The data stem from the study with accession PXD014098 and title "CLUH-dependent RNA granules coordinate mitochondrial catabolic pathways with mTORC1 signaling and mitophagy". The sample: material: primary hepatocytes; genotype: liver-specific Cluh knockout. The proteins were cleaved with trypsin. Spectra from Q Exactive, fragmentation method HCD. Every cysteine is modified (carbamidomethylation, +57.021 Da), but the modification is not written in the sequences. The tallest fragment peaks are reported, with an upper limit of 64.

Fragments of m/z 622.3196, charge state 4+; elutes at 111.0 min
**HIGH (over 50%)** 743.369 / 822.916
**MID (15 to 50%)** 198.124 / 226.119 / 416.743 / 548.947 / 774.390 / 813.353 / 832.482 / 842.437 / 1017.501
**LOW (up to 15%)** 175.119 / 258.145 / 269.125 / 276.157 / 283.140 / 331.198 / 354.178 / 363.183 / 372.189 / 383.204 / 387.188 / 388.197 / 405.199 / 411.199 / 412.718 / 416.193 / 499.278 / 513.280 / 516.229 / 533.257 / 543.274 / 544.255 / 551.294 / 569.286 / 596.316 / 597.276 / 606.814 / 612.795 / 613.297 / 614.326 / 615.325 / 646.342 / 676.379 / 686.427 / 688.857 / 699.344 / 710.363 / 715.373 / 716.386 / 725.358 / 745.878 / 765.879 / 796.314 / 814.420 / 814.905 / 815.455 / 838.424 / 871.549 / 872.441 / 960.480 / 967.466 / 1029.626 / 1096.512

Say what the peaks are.
175.119 -> y(1), 269.125 -> b(2)-NH3, 283.140 -> int QGP, 363.183 -> b(7)-H2O^2, 372.189 -> b(7)^2, 387.188 -> int GTEV, 412.718 -> b(8)-H2O^2, 416.193 -> int PGNF, 416.743 -> y(6)^2, 513.280 -> b(5), 544.255 -> int PGNFQ, 548.947 -> y(14)^3, 551.294 -> y(9)^2, 596.316 -> b(6)-H2O, 606.814 -> y(10)-NH3^2, 614.326 -> b(6), 615.325 -> y(10)^2, 688.857 -> y(11)^2, 715.373 -> y(19)^3, 725.358 -> b(7)-H2O, 743.369 -> b(7), 745.878 -> y(12)^2, 765.879 -> y(13)-NH3^2, 774.390 -> y(13)^2, 815.455 -> y(6)-NH3, 822.916 -> y(14)^2, 832.482 -> y(6), 842.437 -> b(8)

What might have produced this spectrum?
* ERGLGTEVPGNFQGPDPYRQLR (confidence 99%)